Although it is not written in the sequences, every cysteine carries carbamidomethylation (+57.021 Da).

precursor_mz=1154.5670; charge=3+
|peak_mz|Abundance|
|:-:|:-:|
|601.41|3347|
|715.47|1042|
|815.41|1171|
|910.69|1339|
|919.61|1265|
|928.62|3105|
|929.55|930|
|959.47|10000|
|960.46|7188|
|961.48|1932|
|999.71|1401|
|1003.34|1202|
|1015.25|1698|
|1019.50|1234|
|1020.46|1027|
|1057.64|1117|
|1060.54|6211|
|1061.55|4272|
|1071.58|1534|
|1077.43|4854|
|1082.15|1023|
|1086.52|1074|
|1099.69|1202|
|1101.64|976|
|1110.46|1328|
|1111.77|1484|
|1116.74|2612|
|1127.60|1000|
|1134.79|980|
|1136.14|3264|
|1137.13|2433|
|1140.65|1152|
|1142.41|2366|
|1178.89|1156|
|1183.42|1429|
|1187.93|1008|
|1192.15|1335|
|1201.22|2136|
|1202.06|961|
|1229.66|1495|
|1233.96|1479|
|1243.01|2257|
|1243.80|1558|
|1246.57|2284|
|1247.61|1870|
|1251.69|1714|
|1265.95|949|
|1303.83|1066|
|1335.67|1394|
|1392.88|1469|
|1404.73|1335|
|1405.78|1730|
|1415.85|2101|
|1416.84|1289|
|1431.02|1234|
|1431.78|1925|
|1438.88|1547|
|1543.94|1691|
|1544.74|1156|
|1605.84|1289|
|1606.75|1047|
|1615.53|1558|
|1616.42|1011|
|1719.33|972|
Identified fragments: 601.41 y5, 715.47 y6, 815.41 b8, 919.61 b18-H2O²⁺, 928.62 b18²⁺ or b9, 959.47 y8 or y17²⁺, 1057.64 b21²⁺, 1060.54 y9, 1061.55 y9 iso1, 1086.52 b11, 1116.74 y31³⁺, 1192.15 b23-H2O²⁺, 1201.22 b23²⁺, 1229.66 y10-NH3, 1246.57 y10, 1247.61 y10 iso1, 1251.69 b24²⁺, 1404.73 y12, 1415.85 b14, 1416.84 b14 iso1, 1605.84 y14, 1606.75 y14 iso1
Peptide: IDKDQSGAISASELQQALSNGTWTPFNPETVR via the M+1 peak, possible, 60% / IDKDQSGAISASELQQALSN(deam)GTWTPFNPETVR, unlikely, 15% / IDKDQSGAISASELQ(deam)QALSNGTWTPFNPETVR, unlikely, 5%
Observed mass: 3460.679 Da (M+1 peak)

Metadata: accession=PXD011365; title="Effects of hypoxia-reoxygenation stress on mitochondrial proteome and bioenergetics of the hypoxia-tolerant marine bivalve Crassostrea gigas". Sample: Magallana gigas. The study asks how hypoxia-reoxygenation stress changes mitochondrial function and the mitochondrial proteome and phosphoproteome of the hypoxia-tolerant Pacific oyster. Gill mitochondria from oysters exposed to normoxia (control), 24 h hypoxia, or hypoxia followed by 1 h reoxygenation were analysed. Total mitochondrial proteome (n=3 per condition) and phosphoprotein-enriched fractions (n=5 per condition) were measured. Sample conditions: material: gill mitochondria; extract: phosphoprotein-enriched mitochondrial proteins. The protease used was trypsin. Fragments were measured at unit resolution, so match them within 0.5 m/z.